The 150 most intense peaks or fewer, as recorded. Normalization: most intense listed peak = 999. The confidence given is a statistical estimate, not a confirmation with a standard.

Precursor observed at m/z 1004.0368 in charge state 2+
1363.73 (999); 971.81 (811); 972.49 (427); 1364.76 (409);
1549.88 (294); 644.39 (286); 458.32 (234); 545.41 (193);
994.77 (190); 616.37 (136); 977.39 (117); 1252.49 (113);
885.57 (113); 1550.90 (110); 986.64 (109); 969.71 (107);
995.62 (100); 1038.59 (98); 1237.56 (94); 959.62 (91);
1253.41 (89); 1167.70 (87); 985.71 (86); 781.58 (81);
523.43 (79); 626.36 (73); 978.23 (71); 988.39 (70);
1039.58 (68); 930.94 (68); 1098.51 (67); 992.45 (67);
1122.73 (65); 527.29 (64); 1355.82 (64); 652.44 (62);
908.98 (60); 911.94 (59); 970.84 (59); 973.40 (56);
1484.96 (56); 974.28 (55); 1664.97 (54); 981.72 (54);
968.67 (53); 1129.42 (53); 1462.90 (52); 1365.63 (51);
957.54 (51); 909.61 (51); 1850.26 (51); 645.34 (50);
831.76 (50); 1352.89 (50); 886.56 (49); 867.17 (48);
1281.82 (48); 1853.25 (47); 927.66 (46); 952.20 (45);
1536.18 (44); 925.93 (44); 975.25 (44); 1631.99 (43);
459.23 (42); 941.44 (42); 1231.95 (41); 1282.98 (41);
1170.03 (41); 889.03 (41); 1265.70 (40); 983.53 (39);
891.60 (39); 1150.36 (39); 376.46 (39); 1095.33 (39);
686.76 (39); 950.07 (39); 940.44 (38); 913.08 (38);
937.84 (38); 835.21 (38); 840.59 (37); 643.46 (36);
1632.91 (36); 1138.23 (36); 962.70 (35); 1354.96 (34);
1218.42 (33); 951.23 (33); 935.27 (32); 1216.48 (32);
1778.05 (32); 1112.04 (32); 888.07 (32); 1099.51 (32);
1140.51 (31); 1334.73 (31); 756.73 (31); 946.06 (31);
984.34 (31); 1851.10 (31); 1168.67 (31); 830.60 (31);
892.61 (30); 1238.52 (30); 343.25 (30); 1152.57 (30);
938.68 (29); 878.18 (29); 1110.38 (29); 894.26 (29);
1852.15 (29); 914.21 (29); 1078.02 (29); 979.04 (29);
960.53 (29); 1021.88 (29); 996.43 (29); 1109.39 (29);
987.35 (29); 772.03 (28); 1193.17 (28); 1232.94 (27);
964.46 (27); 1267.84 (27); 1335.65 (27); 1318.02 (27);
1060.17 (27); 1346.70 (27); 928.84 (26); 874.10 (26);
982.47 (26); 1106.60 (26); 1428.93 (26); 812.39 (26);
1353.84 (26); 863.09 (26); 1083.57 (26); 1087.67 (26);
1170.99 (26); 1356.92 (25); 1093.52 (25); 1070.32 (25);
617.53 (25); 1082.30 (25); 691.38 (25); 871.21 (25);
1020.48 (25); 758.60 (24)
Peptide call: [+229.1629]-LDSVPVEEQEEFK[+229.1629]
Certainty: very high, 99%
PTMs: a TMT 6/10/11-plex tag on the N-terminus and a TMT 6/10/11-plex tag on K13 | Formula: C84[13C]8H145N17[15N]2O30 | Monoisotopic mass: 2006.0614 Da | Intensity explained: 39% | Backbone bonds with an ion: 11 of 12 | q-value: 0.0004 | Organism: Homo sapiens | Measured neutral mass: 2006.059 Da | Residues the ladder does not order: P5-V6
Peaks accounted for: b1 = 343.25; y1 = 376.46; b2 = 458.32; b2 iso1 = 459.23; y2 = 523.43; b3-H2O = 527.29; b3 = 545.41; a4 = 616.37; b4-H2O = 626.36; b4 = 644.39; b4 iso1 = 645.34; y3 = 652.44; y4 = 781.58; b6 = 840.59; y5-H2O = 891.60; y5 = 909.61; b7 = 969.71; b7 iso1 = 970.84; y6 = 1038.59; y6 iso1 = 1039.58; y7 = 1167.70; y7 iso1 = 1168.67; y9-NH3 = 1346.70; b10 = 1355.82; b10 iso1 = 1356.92; y9 = 1363.73; y9 iso1 = 1364.76; y10 = 1462.90; y11 = 1549.88; y11 iso1 = 1550.90; y12 = 1664.97

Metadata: This one is from Homo sapiens. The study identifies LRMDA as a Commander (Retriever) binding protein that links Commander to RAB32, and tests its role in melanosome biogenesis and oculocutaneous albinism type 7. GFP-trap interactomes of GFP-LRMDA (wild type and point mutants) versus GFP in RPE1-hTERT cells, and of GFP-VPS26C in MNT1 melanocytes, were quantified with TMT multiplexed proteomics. The sample: material: GFP-trap pulldown from cultured cells; treatment: GFP-trap pull-down; method: TMT 10plex, high-pH fractionated, SPS-MS3, Proteome Discoverer result file. Protein digestion was performed with trypsin. Fragmentation used: CID. Expect fragment mass errors of up to 0.5 m/z.